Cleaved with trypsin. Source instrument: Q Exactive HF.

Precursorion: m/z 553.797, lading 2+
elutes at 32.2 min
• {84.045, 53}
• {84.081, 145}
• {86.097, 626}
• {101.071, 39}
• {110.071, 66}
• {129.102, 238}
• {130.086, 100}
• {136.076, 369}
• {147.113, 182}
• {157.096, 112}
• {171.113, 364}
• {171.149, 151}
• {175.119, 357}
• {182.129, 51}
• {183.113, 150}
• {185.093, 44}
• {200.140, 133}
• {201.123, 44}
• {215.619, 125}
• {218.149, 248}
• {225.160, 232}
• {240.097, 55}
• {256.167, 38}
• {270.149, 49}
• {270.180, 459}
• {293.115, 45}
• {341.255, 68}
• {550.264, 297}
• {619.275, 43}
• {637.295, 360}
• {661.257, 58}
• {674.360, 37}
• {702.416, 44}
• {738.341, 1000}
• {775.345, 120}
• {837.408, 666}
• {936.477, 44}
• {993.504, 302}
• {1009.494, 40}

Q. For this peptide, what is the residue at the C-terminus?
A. Arginine (R)

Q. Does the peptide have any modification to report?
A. None to report.

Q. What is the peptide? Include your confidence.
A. IGVVTSPYDR (confidence 99%)

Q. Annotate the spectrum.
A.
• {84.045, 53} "none"
• {84.081, 145} "none"
• {86.097, 626} "imm L/I"
• {101.071, 39} "none"
• {110.071, 66} "none"
• {129.102, 238} "internal GV-CO"
• {130.086, 100} "none"
• {136.076, 369} "imm Y"
• {147.113, 182} "none"
• {157.096, 112} "internal GV"
• {171.113, 364} "b2"
• {171.149, 151} "none"
• {175.119, 357} "y1"
• {182.129, 51} "none"
• {183.113, 150} "internal VT-H2O"
• {185.093, 44} "internal SP"
• {200.140, 133} "none"
• {201.123, 44} "internal VT"
• {215.619, 125} "none"
• {218.149, 248} "none"
• {225.160, 232} "none"
• {240.097, 55} "none"
• {256.167, 38} "internal GVV"
• {270.149, 49} "none"
• {270.180, 459} "b3"
• {293.115, 45} "none"
• {341.255, 68} "none"
• {550.264, 297} "y4"
• {619.275, 43} "y5-H2O"
• {637.295, 360} "y5"
• {661.257, 58} "none"
• {674.360, 37} "none"
• {702.416, 44} "none"
• {738.341, 1000} "y6"
• {775.345, 120} "none"
• {837.408, 666} "y7"
• {936.477, 44} "y8"
• {993.504, 302} "y9"
• {1009.494, 40} "none"